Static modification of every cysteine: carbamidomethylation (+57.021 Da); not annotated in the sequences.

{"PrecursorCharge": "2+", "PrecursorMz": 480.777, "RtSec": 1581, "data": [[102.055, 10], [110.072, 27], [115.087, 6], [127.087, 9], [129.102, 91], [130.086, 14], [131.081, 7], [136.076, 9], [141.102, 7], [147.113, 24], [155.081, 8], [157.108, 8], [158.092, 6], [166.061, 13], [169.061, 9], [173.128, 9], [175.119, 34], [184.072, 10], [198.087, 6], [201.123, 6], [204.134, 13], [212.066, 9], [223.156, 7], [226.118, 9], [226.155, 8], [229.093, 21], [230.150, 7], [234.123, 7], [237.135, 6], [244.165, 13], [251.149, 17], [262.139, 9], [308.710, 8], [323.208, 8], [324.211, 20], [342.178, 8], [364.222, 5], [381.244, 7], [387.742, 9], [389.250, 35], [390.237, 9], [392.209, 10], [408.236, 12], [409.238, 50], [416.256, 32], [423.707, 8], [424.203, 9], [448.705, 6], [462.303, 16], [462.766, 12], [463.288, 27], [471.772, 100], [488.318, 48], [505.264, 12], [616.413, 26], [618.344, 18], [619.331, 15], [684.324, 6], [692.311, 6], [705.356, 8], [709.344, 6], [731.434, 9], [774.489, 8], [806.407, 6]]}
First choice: EGGTKVTIR
Posterior probability: 99%
Modified residues: none; Elemental formula: C40H73N13O14; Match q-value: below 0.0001; Organism: Mus musculus; Measured neutral mass: 959.539 Da; Stretches of unproven order: G3-T4, T7-I8
Fragment ions: 175.119 is y1 | 389.250 is y3 | 488.318 is y4 | 616.413 is y5 | 308.710 is y5++ | 774.489 is y7 | 387.742 is y7++ | 416.256 is y8++ | 157.108 is y1-H2O | 158.092 is y1-NH3 | 169.061 is b2-H2O | 102.055 is a1 | 471.772 is prec-H2O++

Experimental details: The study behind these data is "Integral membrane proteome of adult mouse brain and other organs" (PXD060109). Organism: Mus musculus. Sample details: genotype: wild type; material: forebrain; extract: integral membrane fraction (carbonate-extracted); time: adult. The protease here was trypsin.